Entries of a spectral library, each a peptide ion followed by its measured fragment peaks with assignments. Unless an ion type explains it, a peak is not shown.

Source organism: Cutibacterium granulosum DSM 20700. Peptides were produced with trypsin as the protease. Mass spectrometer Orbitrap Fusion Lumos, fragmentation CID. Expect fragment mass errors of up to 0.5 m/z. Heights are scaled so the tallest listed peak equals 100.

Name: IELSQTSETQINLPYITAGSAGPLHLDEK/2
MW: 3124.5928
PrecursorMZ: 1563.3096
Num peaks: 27
641.4 19 y5
908.5 26 y8
971.6 9 b9-H2O
979.6 11 y9
1099.6 15 b10-H2O
1117.7 14 b10
1123.7 31 y11
1194.6 13 y12
1212.8 10 b11-H2O
1213.7 14 b11-NH3
1230.8 21 b11
1295.8 63 y13
1296.8 34 y13 isotope
1327.8 9 b12-NH3
1344.7 10 b12
1408.8 9 y14
1439.9 10 b13-H2O
1440.9 36 b13-NH3
1441.9 15 b13-NH3 isotope
1457.8 34 b13
1669.0 100 y16
1782.1 17 y17
1831.1 9 b16
1832.1 12 b16 isotope
1879.0 15 y18-NH3
1880.1 15 y18-NH3 isotope
1896.1 53 y18
Estimated probability: 0.99

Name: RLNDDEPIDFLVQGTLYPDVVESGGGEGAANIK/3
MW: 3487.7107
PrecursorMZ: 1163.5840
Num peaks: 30
573.4 7 y6
743.4 5 b6
759.4 5 y8
816.5 14 y9
832.1 8 y17^2+
873.5 20 y10
905.2 23 b16-H2O^2+
953.7 8 b8
960.4 10 y11
986.9 14 b17-H2O^2+
995.6 8 b17^2+
1068.6 9 b9
1089.7 16 y12
1090.5 5 y12 isotope
1101.7 5 b19^2+
1188.6 15 y13
1189.7 13 y13 isotope
1328.7 9 b11
1428.0 13 b12
1428.8 10 b12 isotope
1499.9 100 y16
1500.8 51 y16 isotope
1555.9 8 b13
1556.9 5 b13 isotope
1612.9 8 b14
1662.9 28 y17
1663.9 25 y17 isotope
1775.9 7 y18
1827.2 5 b16
1990.1 7 b17
Estimated probability: 0.99

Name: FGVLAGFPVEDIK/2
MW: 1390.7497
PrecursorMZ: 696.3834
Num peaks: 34
276.2 5 a3
304.2 16 b3
375.2 10 y3
376.1 3 y3 isotope
389.3 13 a4
417.3 12 b4
460.3 20 a5
470.2 5 b5-H2O
488.4 38 b5
489.3 7 b5 isotope
504.3 20 y4
505.3 4 y4 isotope
545.3 12 b6
546.4 3 b6 isotope
664.4 15 a7
674.4 16 b7-H2O
675.4 6 b7-H2O isotope
682.5 4 y6-H2O
687.5 13 parent-H2O^2+
700.4 33 y6
701.4 8 y6 isotope
847.5 20 y7
848.5 6 y7 isotope
870.5 3 b9-H2O
888.5 8 b9
904.5 100 y8
905.5 37 y8 isotope
975.6 44 y9
976.6 13 y9 isotope
1088.7 18 y10
1089.7 8 y10 isotope
1132.7 8 b11
1133.7 3 b11 isotope
1245.8 5 b12
Estimated probability: 0.99

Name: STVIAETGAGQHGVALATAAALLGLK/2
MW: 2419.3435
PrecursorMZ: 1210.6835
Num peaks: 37
430.3 12 y4
454.3 11 b5-H2O
601.5 11 b6
614.4 17 y6
684.5 13 b7-H2O
756.6 18 y8
812.5 20 b9-H2O
831.6 11 y18^2+
857.6 62 y9
858.7 15 y9 isotope
910.8 18 y20^2+
928.7 41 y10
929.5 13 y10 isotope
975.4 22 y21^2+
1041.8 17 y11
1112.8 56 y12
1113.7 30 y12 isotope
1152.7 54 b12
1153.6 39 b12 isotope
1201.8 25 parent-H2O^2+
1268.9 100 y14
1270.0 64 y14 isotope
1308.9 48 b14
1309.7 44 b14 isotope
1379.8 26 b15
1380.7 15 b15 isotope
1405.9 43 y15
1492.9 37 b16
1494.0 42 b16 isotope
1563.9 52 b17
1565.0 55 b17 isotope
1591.1 47 y17
1719.1 29 y19
1807.0 17 b20
1820.2 27 y20
1821.2 25 y20 isotope
1878.1 12 b21
Estimated probability: 0.99